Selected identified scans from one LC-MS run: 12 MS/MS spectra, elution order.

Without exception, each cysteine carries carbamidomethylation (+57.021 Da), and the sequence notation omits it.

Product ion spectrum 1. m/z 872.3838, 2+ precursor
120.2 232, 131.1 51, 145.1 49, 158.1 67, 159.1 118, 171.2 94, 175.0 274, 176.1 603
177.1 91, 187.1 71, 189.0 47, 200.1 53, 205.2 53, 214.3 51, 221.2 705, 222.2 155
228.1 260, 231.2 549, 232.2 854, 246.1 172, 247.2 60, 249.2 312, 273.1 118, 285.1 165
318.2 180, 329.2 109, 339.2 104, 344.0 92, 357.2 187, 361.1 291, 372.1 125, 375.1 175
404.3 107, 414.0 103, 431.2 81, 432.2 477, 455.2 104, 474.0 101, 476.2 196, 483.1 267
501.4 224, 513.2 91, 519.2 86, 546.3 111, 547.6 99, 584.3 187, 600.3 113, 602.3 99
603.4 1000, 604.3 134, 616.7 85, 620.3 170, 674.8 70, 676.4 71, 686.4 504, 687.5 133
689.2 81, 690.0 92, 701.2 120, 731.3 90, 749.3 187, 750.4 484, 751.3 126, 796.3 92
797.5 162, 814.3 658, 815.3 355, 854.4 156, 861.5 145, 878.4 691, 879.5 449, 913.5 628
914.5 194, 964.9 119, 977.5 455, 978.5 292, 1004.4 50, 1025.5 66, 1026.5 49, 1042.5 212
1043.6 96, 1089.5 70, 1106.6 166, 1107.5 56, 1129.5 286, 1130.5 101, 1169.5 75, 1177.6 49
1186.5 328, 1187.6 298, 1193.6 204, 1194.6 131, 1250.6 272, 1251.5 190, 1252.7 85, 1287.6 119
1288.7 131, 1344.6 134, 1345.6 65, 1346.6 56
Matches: {"FTSGTGSEVQM(ox)GNAEGR": "99%"}
Cleavages seen: 14 of 16
Protein: Diol/glycerol dehydratase large subunit domain-containing protein (MSMEI_1510, I7FGK5)
Order not fixed by the main ion series: F1-T2, S3-G4
Ions assigned:
158.1	y1-NH3
175.0	y1
214.3	y2-H2O
221.2	a2
231.2	b2-H2O
232.2	y2
249.2	b2
318.2	b3-H2O
361.1	y3
375.1	b4-H2O
432.2	y4
476.2	b5-H2O
546.3	y5
603.4	y6
604.3	y6 M+1
620.3	b7-H2O
676.4	y13++
749.3	b8-H2O
750.4	y7
751.3	y7 M+1
878.4	y8
879.5	y8 M+1
977.5	y9
978.5	y9 M+1
1089.5	y10-NH3
1106.6	y10
1107.5	y10 M+1
1193.6	y11
1194.6	y11 M+1
1250.6	y12
1251.5	y12 M+1

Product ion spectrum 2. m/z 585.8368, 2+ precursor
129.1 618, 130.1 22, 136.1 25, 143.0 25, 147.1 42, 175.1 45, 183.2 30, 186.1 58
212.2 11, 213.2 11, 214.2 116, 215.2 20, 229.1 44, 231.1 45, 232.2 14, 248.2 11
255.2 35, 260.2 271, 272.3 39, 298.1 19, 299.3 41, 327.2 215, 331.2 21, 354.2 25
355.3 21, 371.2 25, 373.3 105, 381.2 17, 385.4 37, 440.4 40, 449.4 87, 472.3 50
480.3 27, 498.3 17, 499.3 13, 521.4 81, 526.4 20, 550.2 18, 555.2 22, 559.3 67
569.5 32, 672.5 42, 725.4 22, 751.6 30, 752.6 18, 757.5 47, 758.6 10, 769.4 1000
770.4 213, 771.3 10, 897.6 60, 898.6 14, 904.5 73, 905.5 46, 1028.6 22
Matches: {"AAMKPISTVPR": "99%"}
Cleavages seen: 9 of 10
Protein: Chorismate synthase (aroC, A0QWQ9)
Order not fixed by the main ion series: none
Ions assigned:
143.0	b2
175.1	y1
255.2	y2-NH3
272.3	y2
354.2	y3-NH3
371.2	y3
449.4	y8++
472.3	y4
559.3	y5
672.5	y6
751.6	y7-H2O
752.6	y7-H2O M+1
769.4	y7
770.4	y7 M+1
897.6	y8
898.6	y8 M+1
1028.6	y9

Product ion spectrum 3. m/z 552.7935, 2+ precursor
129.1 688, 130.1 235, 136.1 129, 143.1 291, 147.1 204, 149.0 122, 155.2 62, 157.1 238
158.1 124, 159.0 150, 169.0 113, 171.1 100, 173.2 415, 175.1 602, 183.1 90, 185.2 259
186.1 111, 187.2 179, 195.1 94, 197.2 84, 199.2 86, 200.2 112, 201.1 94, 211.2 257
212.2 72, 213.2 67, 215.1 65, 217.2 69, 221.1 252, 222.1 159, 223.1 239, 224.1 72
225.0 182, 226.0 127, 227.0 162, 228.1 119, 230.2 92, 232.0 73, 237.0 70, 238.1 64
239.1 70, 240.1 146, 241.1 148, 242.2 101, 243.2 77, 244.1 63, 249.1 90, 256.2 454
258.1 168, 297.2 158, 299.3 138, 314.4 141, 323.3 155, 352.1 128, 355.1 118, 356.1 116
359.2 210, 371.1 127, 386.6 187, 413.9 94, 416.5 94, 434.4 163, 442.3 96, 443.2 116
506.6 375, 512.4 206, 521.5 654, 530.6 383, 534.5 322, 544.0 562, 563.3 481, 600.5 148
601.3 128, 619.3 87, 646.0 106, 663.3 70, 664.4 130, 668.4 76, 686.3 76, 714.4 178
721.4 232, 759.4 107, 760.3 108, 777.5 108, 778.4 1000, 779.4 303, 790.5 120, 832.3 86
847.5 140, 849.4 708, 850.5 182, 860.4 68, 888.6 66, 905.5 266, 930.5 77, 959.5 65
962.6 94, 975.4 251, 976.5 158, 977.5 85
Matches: {"AALAGGTPYQR": "99%"}
Cleavages seen: 7 of 10
Protein: HTH-type transcriptional repressor KstR (kstR, A0R528)
Order not fixed by the main ion series: P8-Q10
Ions assigned:
136.1	imm. Y
143.1	b2
157.1	y1-H2O
175.1	y1
239.1	b3-NH3
256.2	b3
299.3	a4
544.0	parent-H2O++
563.3	y4
664.4	y5
721.4	y6
778.4	y7
779.4	y7 M+1
849.4	y8
850.5	y8 M+1
930.5	b10
962.6	y9

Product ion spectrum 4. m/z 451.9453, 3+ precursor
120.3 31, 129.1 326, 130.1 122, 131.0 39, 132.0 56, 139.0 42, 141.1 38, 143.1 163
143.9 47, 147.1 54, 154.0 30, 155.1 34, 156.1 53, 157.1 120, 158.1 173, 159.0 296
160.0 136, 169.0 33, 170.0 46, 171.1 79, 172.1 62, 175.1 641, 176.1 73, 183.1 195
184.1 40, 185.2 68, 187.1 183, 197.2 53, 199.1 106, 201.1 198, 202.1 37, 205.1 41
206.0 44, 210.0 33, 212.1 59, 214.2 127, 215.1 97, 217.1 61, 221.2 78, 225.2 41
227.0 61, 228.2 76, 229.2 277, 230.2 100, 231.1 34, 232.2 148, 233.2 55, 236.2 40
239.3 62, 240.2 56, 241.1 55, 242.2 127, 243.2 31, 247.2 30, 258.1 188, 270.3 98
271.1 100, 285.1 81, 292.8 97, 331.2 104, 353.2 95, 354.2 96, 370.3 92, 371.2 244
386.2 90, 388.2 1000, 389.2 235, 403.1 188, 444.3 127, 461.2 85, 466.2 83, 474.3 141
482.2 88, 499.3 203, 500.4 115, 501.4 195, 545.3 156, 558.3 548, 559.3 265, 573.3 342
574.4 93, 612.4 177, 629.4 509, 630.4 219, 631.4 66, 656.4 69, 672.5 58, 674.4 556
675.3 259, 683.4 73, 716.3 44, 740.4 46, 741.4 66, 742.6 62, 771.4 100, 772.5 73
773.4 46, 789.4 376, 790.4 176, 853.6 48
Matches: {"IKQEILAGIGGVR": "99%"}
Cleavages seen: 10 of 12
Protein: glycogen phosphorylase (MSMEG_4915, A0R1Y2)
Order not fixed by the main ion series: I1-K2, G11-V12
Ions assigned:
157.1	y1-H2O
158.1	y1-NH3
175.1	y1
214.2	a2
225.2	b2-NH3
242.2	b2
331.2	y3
353.2	b3-NH3
370.3	b3
371.2	y4-NH3
388.2	y4
389.2	y4 M+1
499.3	b4
501.4	y5
558.3	y6
559.3	y6 M+1
612.4	b5
629.4	y7
630.4	y7 M+1
853.6	b8

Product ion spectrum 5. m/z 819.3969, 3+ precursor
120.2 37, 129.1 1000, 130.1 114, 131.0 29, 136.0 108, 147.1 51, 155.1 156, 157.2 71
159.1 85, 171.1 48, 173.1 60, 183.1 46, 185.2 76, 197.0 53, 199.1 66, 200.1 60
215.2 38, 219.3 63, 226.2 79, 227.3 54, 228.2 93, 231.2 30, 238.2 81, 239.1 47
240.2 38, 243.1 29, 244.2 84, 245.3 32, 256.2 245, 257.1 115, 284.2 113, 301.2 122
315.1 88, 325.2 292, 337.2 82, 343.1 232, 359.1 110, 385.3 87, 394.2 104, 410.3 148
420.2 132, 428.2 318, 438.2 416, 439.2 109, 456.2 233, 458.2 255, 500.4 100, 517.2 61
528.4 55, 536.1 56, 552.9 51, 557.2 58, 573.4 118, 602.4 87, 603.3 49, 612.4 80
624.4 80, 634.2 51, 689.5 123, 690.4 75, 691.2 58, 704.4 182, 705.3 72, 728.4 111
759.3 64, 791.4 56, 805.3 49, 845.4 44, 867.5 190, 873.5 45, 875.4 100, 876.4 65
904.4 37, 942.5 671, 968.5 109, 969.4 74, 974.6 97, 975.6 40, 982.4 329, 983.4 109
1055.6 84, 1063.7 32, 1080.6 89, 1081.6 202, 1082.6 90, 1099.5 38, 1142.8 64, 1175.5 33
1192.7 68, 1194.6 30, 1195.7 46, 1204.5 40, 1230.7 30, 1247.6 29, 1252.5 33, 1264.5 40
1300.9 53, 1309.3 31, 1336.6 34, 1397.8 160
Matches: {"KKGGEVEFVSADQVDYMDVSPR": "99%"}
Cleavages seen: 13 of 21
Protein: DNA-directed RNA polymerase subunit beta (rpoB, P60281)
Order not fixed by the main ion series: G3-E5, V6-E7, S10-D12, S20-R22
Ions assigned:
120.2	imm. F
129.1	b2++
136.0	imm. Y
359.1	y3
438.2	b8++
458.2	y4
500.4	b5
573.4	y5
624.4	b12++
689.5	y12-H2O++
704.4	y6
705.3	y6 M+1
728.4	b7
791.4	y14++
867.5	y7
875.4	b8
876.4	b8 M+1
942.5	b17++
974.6	b9
975.6	b9 M+1
982.4	y8
983.4	y8 M+1
1081.6	y9
1082.6	y9 M+1
1247.6	b12

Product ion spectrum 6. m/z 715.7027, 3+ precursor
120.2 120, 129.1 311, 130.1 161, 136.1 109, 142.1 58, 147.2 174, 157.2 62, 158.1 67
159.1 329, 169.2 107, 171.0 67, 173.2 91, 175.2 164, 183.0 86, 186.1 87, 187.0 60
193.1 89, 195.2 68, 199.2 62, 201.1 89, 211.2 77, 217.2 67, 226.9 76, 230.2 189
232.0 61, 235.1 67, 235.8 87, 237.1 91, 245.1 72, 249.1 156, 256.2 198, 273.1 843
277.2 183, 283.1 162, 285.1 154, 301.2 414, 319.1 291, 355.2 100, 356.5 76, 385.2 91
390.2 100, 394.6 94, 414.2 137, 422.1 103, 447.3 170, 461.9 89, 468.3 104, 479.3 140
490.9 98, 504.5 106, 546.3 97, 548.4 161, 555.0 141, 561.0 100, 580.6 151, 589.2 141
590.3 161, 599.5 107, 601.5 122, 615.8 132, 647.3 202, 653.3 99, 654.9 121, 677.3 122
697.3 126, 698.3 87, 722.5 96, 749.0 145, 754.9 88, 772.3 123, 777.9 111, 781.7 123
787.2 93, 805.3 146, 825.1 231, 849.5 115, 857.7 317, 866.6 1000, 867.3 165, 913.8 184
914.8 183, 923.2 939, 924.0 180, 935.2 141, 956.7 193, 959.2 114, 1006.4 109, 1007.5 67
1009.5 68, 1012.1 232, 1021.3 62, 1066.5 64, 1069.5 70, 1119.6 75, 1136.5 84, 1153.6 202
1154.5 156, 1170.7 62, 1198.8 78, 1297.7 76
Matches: {"NWLGLNRGDLTEEVTKGDK": "99%"}
Cleavages seen: 9 of 18
Protein: Malate synthase G (glcB, I7FMS9)
Order not fixed by the main ion series: N1-W2, G4-L5, N6-D9, L10-E13, G17-D18
Ions assigned:
129.1	y1-H2O
147.2	y1
159.1	imm. W
245.1	y2-NH3
273.1	a2
301.2	b2
319.1	y3
414.2	b3
447.3	y4
548.4	y5
647.3	y6
781.7	y14++
866.6	y16++
923.2	y17++
1009.5	b9-NH3
1119.6	y10

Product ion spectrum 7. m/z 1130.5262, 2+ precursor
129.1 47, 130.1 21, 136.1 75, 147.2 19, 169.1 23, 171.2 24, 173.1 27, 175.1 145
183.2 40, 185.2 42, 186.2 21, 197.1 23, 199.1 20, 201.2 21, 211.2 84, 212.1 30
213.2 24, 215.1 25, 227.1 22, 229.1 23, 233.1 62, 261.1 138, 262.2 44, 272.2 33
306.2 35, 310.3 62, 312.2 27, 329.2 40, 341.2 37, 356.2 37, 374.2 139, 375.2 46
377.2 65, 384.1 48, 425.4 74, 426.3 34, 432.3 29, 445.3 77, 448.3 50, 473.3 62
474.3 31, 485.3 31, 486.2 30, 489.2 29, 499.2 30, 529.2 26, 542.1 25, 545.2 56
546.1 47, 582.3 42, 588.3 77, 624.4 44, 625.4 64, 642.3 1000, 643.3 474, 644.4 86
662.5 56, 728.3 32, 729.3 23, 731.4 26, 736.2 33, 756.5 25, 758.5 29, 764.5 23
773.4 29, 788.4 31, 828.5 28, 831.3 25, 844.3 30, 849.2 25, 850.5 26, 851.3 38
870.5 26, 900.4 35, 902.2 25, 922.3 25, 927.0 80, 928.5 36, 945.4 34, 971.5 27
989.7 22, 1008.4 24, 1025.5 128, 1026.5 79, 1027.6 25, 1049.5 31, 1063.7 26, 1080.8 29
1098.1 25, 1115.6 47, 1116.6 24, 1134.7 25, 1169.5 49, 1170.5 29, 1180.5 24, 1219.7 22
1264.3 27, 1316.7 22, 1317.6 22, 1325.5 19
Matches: {"YPLVDGQGNFGSPGNDPPAAMR": "99%"}
Cleavages seen: 15 of 21
Protein: DNA gyrase subunit A (gyrA, P48354)
Order not fixed by the main ion series: Y1-P2, G6-Q7, G8-N9, G11-S12, G14-D16
Ions assigned:
175.1	y1
233.1	a2
261.1	b2
306.2	y2
356.2	b3-H2O
374.2	b3
375.2	b3 M+1
377.2	y3
445.3	a4
448.3	y4
473.3	b4
545.2	y5
588.3	b5
642.3	y6
643.3	y6 M+1
773.4	b7
928.5	y9
1025.5	y10
1026.5	y10 M+1
1169.5	y12
1170.5	y12 M+1
1316.7	y13
1317.6	y13 M+1

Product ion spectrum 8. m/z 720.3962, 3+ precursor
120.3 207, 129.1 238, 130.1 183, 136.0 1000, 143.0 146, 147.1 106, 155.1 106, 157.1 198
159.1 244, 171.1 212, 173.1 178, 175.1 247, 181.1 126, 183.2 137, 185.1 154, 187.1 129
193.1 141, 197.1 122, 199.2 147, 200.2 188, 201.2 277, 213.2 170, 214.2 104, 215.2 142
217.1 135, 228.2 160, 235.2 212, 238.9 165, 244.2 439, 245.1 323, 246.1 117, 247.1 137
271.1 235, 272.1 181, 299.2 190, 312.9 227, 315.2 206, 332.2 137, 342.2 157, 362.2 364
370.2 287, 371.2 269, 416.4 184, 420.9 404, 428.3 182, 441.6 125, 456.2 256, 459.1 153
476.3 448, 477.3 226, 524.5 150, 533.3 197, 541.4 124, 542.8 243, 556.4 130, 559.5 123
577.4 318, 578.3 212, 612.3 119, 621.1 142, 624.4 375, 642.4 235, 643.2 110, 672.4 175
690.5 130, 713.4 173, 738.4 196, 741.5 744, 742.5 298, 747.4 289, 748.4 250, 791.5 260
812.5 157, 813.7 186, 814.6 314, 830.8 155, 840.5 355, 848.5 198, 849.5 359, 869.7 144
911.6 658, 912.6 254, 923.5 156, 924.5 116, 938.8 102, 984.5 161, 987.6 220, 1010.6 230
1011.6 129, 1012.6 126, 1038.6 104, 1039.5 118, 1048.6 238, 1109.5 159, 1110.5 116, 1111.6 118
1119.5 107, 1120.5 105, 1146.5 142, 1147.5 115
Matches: {"RVGDITVVAVTGTVDM(ox)LTAPK": "99%"}
Cleavages seen: 13 of 20
Protein: Anti-sigma factor antagonist (MSMEG_6127, A0R5B0)
Order not fixed by the main ion series: R1-D4, G12-V14, D15-L17
Ions assigned:
147.1	y1
244.2	y2
315.2	y3
416.4	y4
420.9	b8++
428.3	b4
541.4	b5
556.4	b11++
624.4	b6-H2O
642.4	b6
643.2	b6 M+1
741.5	b7
791.5	y7
840.5	b8
911.6	b9
912.6	b9 M+1
1010.6	b10
1011.6	b10 M+1
1048.6	y10
1111.6	b11

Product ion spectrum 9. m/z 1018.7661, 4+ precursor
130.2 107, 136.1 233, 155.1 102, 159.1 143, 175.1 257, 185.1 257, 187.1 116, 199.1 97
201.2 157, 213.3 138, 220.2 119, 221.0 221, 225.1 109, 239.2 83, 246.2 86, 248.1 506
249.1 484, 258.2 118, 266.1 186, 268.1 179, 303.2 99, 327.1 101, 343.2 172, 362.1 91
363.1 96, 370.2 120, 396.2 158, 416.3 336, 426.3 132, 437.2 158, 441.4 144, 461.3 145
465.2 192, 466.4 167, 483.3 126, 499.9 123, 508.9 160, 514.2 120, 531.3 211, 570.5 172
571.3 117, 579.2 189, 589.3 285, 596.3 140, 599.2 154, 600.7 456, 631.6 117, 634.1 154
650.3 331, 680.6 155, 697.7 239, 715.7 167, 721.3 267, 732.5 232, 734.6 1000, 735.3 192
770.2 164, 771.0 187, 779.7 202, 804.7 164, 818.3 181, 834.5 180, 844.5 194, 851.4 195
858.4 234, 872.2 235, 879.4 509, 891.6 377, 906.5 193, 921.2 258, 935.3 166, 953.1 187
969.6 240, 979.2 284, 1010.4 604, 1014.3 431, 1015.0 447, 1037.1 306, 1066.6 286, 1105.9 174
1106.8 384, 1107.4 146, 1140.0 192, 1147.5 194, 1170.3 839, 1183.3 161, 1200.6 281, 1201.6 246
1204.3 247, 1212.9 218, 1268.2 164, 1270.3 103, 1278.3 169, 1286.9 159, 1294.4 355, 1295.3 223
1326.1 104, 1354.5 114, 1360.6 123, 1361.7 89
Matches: {"QHSENAALIAEFLDGHPAVQTVLYPGLPSHPNHDVAAR": "90%"}
Cleavages seen: 11 of 37
Protein: Cystathionine gamma-synthase (metB, I7GDT7)
Order not fixed by the main ion series: Q1-H2, S3-N5, A6-L8, I9-H16, P17-Y24, P25-L27, P28-H30, P31-H33, V35-A36
Ions assigned:
136.1	imm. Y
175.1	y1
246.2	y2
248.1	b2-H2O
266.1	b2
416.3	y4
426.3	b8++
465.2	b4-NH3
531.3	y5
596.3	b5
600.7	y11++
650.3	b6-NH3 or y6-H2O
721.3	b7-NH3
734.6	y14++
851.4	b8
879.4	y8
1014.3	parent-H2O++++
1147.5	b11-NH3
1170.3	y22++
1200.6	y11
1201.6	y11 M+1

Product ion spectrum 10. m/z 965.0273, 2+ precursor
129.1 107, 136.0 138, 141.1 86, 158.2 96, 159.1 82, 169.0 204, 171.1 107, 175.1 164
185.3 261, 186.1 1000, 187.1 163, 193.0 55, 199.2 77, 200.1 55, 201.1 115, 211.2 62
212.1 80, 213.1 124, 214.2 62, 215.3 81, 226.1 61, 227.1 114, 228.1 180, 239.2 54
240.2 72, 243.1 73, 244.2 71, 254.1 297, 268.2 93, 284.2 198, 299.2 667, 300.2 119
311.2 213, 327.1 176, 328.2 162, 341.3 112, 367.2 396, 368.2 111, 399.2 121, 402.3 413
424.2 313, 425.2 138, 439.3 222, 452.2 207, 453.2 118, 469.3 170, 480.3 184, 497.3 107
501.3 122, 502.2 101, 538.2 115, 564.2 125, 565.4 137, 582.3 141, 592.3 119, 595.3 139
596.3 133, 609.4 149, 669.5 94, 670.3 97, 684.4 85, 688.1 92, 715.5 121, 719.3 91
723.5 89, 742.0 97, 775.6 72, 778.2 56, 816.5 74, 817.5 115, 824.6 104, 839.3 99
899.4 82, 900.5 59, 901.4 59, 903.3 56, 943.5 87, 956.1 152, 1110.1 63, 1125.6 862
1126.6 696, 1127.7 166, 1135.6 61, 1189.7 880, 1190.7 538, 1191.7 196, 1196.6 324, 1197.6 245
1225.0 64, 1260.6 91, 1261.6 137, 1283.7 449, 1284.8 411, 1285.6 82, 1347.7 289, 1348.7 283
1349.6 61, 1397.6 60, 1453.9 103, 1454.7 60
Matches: {"ANLLGLSAPEM(ox)TTLVGGLR": "99%"}
Cleavages seen: 11 of 18
Protein: Catalase-peroxidase 1 (katG1, A0R609)
Order not fixed by the main ion series: A1-N2, L4-G5, P9-M11, T13-L14, G16-L18
Ions assigned:
158.2	a2 or y1-NH3
169.0	b2-NH3
175.1	y1
186.1	b2
299.2	b3
402.3	y4
469.3	b5
501.3	y5
565.4	b6-NH3
582.3	b6
595.3	y11++
669.5	b7
715.5	y7
723.5	b8-NH3
816.5	y8
956.1	parent-H2O++
1189.7	y11
1190.7	y11 M+1
1196.6	b12-H2O
1260.6	y12
1347.7	y13
1348.7	y13 M+1

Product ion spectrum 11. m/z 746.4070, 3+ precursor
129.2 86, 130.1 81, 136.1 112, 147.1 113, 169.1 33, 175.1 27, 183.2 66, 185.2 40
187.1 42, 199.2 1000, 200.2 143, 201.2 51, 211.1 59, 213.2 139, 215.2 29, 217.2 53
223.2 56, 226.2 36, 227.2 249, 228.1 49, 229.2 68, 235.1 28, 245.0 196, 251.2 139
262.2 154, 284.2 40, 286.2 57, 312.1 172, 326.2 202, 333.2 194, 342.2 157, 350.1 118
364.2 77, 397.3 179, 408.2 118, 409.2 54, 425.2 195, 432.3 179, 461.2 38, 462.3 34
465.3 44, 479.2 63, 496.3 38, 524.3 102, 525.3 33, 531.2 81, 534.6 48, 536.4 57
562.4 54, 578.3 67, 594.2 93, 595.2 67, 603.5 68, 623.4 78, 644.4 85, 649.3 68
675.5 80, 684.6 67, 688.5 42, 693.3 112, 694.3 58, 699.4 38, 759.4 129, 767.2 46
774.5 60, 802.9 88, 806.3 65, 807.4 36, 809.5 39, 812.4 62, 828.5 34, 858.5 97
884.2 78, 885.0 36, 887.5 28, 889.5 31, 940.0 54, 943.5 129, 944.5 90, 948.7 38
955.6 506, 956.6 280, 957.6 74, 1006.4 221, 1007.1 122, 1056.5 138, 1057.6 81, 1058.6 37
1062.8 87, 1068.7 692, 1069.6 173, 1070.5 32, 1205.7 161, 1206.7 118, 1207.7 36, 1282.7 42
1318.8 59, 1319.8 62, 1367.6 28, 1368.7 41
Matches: {"LLDEYADVIHLPVDIVVADK": "99%"}
Cleavages seen: 18 of 19
Protein: Phosphoglycerate kinase (pgk, A0QWW3)
Order not fixed by the main ion series: D7-V8
Ions assigned:
129.2	y1-H2O
136.1	imm. Y
147.1	y1
199.2	a2
227.2	b2
245.0	y2-NH3
262.2	y2
333.2	y3
342.2	b3
432.3	y4
531.2	y5
603.5	y11++
644.4	y6
759.4	y7
767.2	y14++
802.9	y15++
858.5	y8
884.2	y16++
948.7	y17++
955.6	y9
956.6	y9 M+1
1006.4	y18++
1062.8	y19++
1068.7	y10
1069.6	y10 M+1
1205.7	y11
1206.7	y11 M+1
1282.7	b11
1318.8	y12

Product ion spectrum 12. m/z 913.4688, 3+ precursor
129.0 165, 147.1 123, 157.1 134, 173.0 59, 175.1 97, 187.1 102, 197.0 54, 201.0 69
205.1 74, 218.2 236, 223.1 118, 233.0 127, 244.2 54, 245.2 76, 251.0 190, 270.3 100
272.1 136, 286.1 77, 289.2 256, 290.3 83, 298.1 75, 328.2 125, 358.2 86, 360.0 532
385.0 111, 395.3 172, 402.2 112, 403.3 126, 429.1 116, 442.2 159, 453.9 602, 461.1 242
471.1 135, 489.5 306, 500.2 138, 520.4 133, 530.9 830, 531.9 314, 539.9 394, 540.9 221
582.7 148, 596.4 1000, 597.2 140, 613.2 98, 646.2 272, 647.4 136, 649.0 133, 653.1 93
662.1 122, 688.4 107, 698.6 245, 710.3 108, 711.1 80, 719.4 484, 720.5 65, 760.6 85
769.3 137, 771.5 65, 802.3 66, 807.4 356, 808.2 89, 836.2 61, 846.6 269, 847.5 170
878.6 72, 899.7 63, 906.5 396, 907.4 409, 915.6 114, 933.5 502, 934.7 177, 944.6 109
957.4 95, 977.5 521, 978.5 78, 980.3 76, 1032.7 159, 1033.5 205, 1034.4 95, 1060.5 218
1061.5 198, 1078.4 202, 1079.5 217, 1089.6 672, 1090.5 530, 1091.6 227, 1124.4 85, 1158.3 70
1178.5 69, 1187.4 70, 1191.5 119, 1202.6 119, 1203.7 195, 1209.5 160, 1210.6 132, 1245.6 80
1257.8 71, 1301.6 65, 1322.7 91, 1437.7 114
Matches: {"HIGPDESAVATMLDVIGVSSLDELAAK": "99%"}
Cleavages seen: 17 of 26
Protein: Glycine dehydrogenase (decarboxylating) (gcvP, A0QYF7)
Order not fixed by the main ion series: H1-D5, E6-A8, S20-E23
Ions assigned:
147.1	y1
218.2	y2
289.2	y3
402.2	y4
453.9	b9++
489.5	b10++
520.4	b5
539.9	b11++
662.1	b13++
710.3	b14-H2O++
719.4	b14++
807.4	b8
846.6	y8
847.5	y8 M+1
878.6	a9
906.5	b9
907.4	parent-H2O+++
915.6	y9-H2O
933.5	y9
934.7	y9 M+1
977.5	b10
978.5	b10 M+1
1032.7	y10
1060.5	b11-H2O
1089.6	y11
1090.5	y11 M+1
1202.6	y12
1209.5	b12
1210.6	b12 M+1
1322.7	b13
1437.7	b14

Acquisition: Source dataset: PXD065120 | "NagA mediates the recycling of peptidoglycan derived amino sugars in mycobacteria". Sampled organism(s): Mycolicibacterium smegmatis. Experimental condition: material: whole cells; medium: Middlebrook 7H9; time: mid-exponential phase (OD600 0.8); genotype: nagA deletion mutant. Digested with trypsin. The instrument was Orbitrap Fusion. Expect fragment mass errors of up to 0.5 m/z.